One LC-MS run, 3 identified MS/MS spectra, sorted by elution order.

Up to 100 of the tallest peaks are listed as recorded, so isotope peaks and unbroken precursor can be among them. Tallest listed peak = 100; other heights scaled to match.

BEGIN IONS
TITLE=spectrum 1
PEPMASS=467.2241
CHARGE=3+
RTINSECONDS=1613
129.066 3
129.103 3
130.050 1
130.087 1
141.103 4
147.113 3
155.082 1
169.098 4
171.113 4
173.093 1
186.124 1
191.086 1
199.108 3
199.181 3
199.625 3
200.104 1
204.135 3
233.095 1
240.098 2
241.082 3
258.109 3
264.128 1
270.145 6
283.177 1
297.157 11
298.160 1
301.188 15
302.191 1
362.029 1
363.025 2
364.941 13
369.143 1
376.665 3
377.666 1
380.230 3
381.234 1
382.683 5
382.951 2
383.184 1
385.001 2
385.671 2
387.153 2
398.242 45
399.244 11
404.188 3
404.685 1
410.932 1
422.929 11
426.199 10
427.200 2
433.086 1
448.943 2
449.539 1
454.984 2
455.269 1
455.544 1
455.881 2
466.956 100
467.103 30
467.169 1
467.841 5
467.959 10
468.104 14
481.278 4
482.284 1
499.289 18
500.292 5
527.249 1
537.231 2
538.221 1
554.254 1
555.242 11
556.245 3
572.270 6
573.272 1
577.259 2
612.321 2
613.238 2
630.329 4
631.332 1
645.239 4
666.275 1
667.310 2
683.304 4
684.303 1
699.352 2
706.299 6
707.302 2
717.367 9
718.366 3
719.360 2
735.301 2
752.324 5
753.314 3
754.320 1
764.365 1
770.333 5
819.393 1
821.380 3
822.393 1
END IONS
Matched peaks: y1+ +K = 147.11, y2+ +G = 204.14, y3+ +P = 301.19, y4+ +P = 398.24, y4++ = 199.63, y5+ +T = 499.29, y6+ +M = 630.33, y7+ +S = 717.37, b2+ +PA = 169.10, b3+ +Q = 297.16, b4+ +E = 426.20, b5+ +E = 555.24, b6+ +Q = 683.30, b7+ +S = 770.33, y1-H2O+ = 129.10, y1-NH3+ = 130.09, y2-H2O+ = 186.12, y3-H2O+ = 283.18, y4-H2O+ = 380.23, y5-H2O+ = 481.28, y6-H2O+ = 612.32, y7-H2O+ = 699.35, b5-H2O+ = 537.23, b5-NH3+ = 538.22, b6-NH3+ = 666.28, b7-H2O+ = 752.32, b7-NH3+ = 753.31, a2+ = 141.10, a5+ = 527.25, int(PG) = 155.08, int(TP-CO) = 171.11, int(TP) = 199.11, int(AQ) = 200.10, int(MT) = 233.10, int(QE-H2O) = 240.10, int(QE) = 258.11, int(QEE-H2O) = 369.14, int(QEE) = 387.15, int(MTPP) = 427.20, b3+ 13C = 298.16, y3+ 13C = 302.19, y4-H2O+ 13C = 381.23, y4+ 13C = 399.24, y5-H2O+ 13C = 482.28, y5+ 13C = 500.29, b5+ 13C = 556.25, y6+ 13C = 631.33, b6+ 13C = 684.30, y7+ 13C = 718.37, b7-NH3+ 13C = 754.32
Peptide call: PAQEEQSMTPPGK (secure)
Mods: none
Protein match: Protein cramped-like (CRAMP1, Q96RY5)
Species: Homo sapiens

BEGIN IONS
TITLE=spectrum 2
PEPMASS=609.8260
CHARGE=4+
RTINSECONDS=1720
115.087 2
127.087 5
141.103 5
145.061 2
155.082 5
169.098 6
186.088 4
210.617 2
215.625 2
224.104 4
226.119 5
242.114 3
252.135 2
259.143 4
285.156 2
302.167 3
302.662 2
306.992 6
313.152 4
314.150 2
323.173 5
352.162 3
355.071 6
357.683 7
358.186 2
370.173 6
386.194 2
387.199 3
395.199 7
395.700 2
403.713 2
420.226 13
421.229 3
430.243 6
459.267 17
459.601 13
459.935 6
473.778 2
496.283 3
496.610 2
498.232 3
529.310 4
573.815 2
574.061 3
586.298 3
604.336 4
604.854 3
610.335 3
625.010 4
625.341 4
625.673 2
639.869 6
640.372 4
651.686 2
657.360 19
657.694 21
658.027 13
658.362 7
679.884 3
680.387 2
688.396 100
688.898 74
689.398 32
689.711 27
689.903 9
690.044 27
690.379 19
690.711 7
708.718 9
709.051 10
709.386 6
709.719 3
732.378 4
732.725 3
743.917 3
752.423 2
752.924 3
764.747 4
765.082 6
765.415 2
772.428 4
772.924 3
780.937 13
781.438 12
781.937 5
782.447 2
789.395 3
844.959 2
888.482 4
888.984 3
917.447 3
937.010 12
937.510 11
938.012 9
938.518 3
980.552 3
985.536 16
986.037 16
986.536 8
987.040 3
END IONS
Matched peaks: y4+ = 430.24, y4++ = 215.63, y5+ +V = 529.31, y9+ = 980.55, y12++ +AAR = 639.87, y13++ +P = 688.40, y13+++ = 459.27, y14++ +Q = 752.42, y15++ +G = 780.94, y16++ +Q = 844.96, y17++ +S = 888.48, y18++ +P = 937.01, y18+++ = 625.01, y19++ +P = 985.54, y19+++ = 657.36, y20+++ +P = 689.71, y21+++ +G = 708.72, y23+++ +PA = 764.75, y23++++ = 573.82, b2+ +GS = 145.06, b3+ +P = 242.11, b4+ +A = 313.15, b5+ +G = 370.17, y13-NH3++ = 679.88, y14-NH3++ = 743.92, y15-NH3++ = 772.43, b3-H2O+ = 224.10, b5-H2O+ = 352.16, a4+ = 285.16, int(GP-CO) = 127.09, int(PA-CO) = 141.10, int(GP) = 155.08, int(PA) = 169.10, int(QG) = 186.09, int(QP) = 226.12, int(GPP) = 252.14, int(QGQ) = 314.15, int(PAGP) = 323.17, int(PAGPP) = 420.23, int(PSQGQ) = 498.23, int(PAGPP) 13C = 421.23, y13+++ 13C = 459.60, y13+++ 13C2 = 459.94, y23++++ 13C = 574.06, y18+++ 13C = 625.34, y18+++ 13C2 = 625.67, y12++ 13C = 640.37, y19+++ 13C = 657.69, y19+++ 13C2 = 658.03, y19+++ 13C3 = 658.36, y13-NH3++ 13C = 680.39, y13++ 13C = 688.90, y13++ 13C2 = 689.40, y13++ 13C3 = 689.90, y20+++ 13C = 690.04, y20+++ 13C2 = 690.38, y20+++ 13C3 = 690.71, y21+++ 13C = 709.05, y21+++ 13C2 = 709.39, y21+++ 13C3 = 709.72, y14++ 13C = 752.92, y23+++ 13C = 765.08, y23+++ 13C2 = 765.42, y15-NH3++ 13C = 772.92, y15++ 13C = 781.44, y15++ 13C2 = 781.94, y17++ 13C = 888.98, y18++ 13C = 937.51, y18++ 13C2 = 938.01, y18++ 13C3 = 938.52, y19++ 13C = 986.04, y19++ 13C2 = 986.54, y19++ 13C3 = 987.04
Peptide call: GSPAGPPPSQGQPAARPPKEVPASR (secure)
Mods: none
Protein match: Protein cramped-like (CRAMP1, Q96RY5)
Species: Homo sapiens

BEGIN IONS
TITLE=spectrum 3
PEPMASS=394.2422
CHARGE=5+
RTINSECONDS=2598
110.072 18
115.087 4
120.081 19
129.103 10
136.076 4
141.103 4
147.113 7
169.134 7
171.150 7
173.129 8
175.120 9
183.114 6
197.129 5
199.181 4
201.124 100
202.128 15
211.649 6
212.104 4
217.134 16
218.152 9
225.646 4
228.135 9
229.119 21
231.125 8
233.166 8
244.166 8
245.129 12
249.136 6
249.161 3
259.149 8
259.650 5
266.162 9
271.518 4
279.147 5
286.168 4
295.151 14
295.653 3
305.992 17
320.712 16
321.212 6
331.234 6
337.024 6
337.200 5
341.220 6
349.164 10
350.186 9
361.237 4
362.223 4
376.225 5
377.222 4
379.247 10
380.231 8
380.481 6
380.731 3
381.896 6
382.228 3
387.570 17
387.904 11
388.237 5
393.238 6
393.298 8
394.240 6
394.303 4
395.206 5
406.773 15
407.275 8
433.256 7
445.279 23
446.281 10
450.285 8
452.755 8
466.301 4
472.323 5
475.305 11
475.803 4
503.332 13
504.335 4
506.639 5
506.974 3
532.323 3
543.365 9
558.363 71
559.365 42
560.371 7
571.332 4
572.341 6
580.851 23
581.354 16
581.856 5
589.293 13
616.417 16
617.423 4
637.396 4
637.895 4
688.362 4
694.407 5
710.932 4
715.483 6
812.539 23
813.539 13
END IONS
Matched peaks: y1+ +R = 175.12, y4+ +SLK = 503.33, y5+ +I = 616.42, y6+ +V = 715.48, y7+ +P = 812.54, y7++ = 406.77, y7+++ = 271.52, y8++ +H = 475.31, y9++ +N = 532.32, y10++ +P = 580.85, y10+++ = 387.57, y11++ +L = 637.40, y12++ +F = 710.93, y13+++ +P = 506.64, b2+ +KH = 266.16, b3+ +L = 379.25, b4+ +A = 450.29, b4++ = 225.65, b6+ +PF = 694.41, y8-H2O++ = 466.30, y10-NH3++ = 572.34, b2-NH3+ = 249.14, b3-H2O+ = 361.24, b3-NH3+ = 362.22, b4-NH3+ = 433.26, b4-NH3++ = 217.13, precursor^5 = 394.24, int(PNH) = 349.16, imm(H) = 110.07, imm(F) = 120.08, y10+++ 13C = 387.90, y10+++ 13C2 = 388.24, y7++ 13C = 407.28, y8++ 13C = 475.80, y4+ 13C = 504.34, y13+++ 13C = 506.97, y10++ 13C = 581.35, y10++ 13C2 = 581.86, y5+ 13C = 617.42, y11++ 13C = 637.90, y7+ 13C = 813.54
Peptide call: KHLAPFLPNHPVISLKR (secure)
Mods: none
Protein match: Glycine dehydrogenase (decarboxylating), mitochondrial (GLDC, P23378)
Species: Homo sapiens

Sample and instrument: Organism(s): Homo sapiens. The proteins underwent trypsin digestion. Dissociation method: HCD.